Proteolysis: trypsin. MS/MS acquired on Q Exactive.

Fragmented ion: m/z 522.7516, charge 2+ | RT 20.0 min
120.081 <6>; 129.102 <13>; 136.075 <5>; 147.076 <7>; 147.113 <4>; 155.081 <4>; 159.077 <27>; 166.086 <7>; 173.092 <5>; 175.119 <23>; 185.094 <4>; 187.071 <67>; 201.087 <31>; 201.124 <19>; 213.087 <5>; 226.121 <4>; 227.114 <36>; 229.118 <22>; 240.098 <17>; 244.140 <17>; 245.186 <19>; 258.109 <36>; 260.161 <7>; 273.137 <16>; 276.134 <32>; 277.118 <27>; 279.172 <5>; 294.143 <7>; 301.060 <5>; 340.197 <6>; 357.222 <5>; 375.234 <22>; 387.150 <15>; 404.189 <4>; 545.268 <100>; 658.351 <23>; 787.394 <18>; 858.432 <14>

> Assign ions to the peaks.
175.119 y1 | 545.268 y5 | 273.137 y5++ | 658.351 y6 | 787.394 y7 | 858.432 y8 | 187.071 b2 | 258.109 b3 | 387.150 b4 | 240.098 b3-H2O | 159.077 a2 | 173.092 AE-CO internal | 185.094 PS internal | 201.087 AE internal

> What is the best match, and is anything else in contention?
1. DAAELPSADR, 99%

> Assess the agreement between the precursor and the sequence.
Calculation gives m/z 522.7515, hence an error of +0.3 ppm.